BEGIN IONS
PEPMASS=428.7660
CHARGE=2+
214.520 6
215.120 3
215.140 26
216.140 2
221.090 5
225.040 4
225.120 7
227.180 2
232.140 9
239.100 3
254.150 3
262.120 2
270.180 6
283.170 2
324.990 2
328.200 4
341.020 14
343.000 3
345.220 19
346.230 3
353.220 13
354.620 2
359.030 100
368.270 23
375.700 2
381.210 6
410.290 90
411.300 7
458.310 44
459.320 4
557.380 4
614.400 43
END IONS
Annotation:
215.140  a2
225.120  b2-H2O
232.140  y2
270.180  int LGV
328.200  y3-NH3
345.220  y3
381.210  b4-H2O
458.310  y4
557.380  y5
614.400  y6
Candidate: ELGVLLGR
Confidence: confident, 99%
Chemical formula: C38H69N11O11
Monoisotopic mass: 855.5178 Da
Intensity explained: 36%
Backbone bonds with an ion: 5 of 7
Protein match: Oxaloacetate tautomerase FAHD1, mitochondrial (Fahd1, Q6AYQ8)
Organism: Rattus norvegicus
Observed mass: 855.517 Da
Cleavage: one end was not made by the enzyme
Order not shown by the fragments: E1-L2, G7-R8

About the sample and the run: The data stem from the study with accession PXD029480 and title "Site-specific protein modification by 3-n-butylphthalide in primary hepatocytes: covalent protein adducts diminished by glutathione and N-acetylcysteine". In terms of species, the sample is from Rattus norvegicus. Enzyme used for proteolysis: trypsin. The spectra were recorded on Q Exactive HF-X.